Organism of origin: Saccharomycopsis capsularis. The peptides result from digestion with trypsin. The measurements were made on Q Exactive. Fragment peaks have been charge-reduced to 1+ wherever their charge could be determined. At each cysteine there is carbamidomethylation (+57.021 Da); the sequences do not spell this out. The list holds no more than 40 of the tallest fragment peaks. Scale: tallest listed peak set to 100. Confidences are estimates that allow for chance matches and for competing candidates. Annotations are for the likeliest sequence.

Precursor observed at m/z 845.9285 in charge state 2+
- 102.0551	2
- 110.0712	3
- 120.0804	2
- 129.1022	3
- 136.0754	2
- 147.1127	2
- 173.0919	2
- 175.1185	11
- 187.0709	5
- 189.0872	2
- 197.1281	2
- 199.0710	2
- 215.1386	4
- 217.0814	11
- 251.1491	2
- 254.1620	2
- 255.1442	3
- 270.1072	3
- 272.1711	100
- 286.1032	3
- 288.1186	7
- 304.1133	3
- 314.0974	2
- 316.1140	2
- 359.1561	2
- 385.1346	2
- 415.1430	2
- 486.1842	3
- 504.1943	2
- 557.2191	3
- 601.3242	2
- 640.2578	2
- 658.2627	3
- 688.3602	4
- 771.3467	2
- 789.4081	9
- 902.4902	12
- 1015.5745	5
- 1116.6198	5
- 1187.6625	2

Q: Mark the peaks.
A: y1 +R = 175.1185 | y2 +P = 272.1711 | y5 +TID = 601.3242 | y6 +S = 688.3602 | y7 +T = 789.4081 | y8 +L = 902.4902 | y9 +L = 1015.5745 | y10 +T = 1116.6198 | y11 +A = 1187.6625 | b2 +TD = 217.0814 | b3 +S = 304.1133 | b5 +EA = 504.1943 | y2-18 = 254.1620 | y2-17 = 255.1442 | b2-18 = 199.0710 | b3-18 = 286.1032 | b4-18 = 415.1430 | b5-18 = 486.1842 | b6-18 = 557.2191 | b7-18 = 658.2627 | b8-18 = 771.3467 | a2 = 189.0872 | int(AT) = 173.0919 | int(TL-18) = 197.1281 | int(TL) = 215.1386 | int(SEA-18) = 270.1072 | int(SEA) = 288.1186 | int(SEAA) = 359.1561 | immonium E = 102.0551

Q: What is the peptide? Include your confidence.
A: TDSEAATLLTSTIDPR
Match confidence: very strong

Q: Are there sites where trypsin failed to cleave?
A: No missed sites.

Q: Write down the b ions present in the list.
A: b2, b3 and b5.

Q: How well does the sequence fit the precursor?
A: Theoretical m/z 845.9283; mass error +0.2 ppm.